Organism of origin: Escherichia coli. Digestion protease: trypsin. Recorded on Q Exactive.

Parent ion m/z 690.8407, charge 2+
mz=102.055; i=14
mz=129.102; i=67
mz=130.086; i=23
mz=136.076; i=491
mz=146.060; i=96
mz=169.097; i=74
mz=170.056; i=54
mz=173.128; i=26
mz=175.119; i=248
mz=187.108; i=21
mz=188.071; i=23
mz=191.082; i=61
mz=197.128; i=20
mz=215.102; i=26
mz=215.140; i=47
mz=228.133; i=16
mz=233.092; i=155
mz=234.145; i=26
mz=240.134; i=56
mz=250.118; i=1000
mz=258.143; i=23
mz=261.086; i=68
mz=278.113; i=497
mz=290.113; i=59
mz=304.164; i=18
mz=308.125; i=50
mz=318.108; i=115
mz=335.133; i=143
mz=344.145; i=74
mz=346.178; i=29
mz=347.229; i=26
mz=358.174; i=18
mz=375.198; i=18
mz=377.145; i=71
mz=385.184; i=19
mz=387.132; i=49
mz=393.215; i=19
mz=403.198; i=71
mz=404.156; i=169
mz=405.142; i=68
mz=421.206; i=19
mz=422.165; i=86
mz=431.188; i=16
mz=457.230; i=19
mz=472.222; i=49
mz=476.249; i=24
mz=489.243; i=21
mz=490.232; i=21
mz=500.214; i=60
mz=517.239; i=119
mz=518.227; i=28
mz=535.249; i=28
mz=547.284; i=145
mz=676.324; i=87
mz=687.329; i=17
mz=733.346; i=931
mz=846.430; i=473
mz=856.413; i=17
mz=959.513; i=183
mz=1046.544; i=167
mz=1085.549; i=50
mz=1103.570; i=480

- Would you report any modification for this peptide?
  No modifications to list.

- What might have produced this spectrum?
  NYGSLIGEATAER, probability 99%

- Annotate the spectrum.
  imm. E 102.055 | imm. Y 136.076 | y1 175.119 | int(GSL-H2O) 240.134 | a2 250.118 | int(GSL) 258.143 | b2-NH3 261.086 | b2 278.113 | int(YGS-H2O) 290.113 | y2 304.164 | int(YGS) 308.125 | b3-NH3 318.108 | b3 335.133 | y3-NH3 358.174 | y3 375.198 | b4-H2O 404.156 | b4-NH3 405.142 | int(YGSL) 421.206 | b4 422.165 | y4 476.249 | b5-H2O 517.239 | b5-NH3 518.227 | b5 535.249 | y5 547.284 | y6 676.324 | y7 733.346 | y8 846.430 | y9 959.513 | y10 1046.544 | y11-H2O 1085.549 | y11 1103.570

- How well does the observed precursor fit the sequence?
  The calculated m/z equals 690.8413; accordingly, the error equals -0.9 ppm.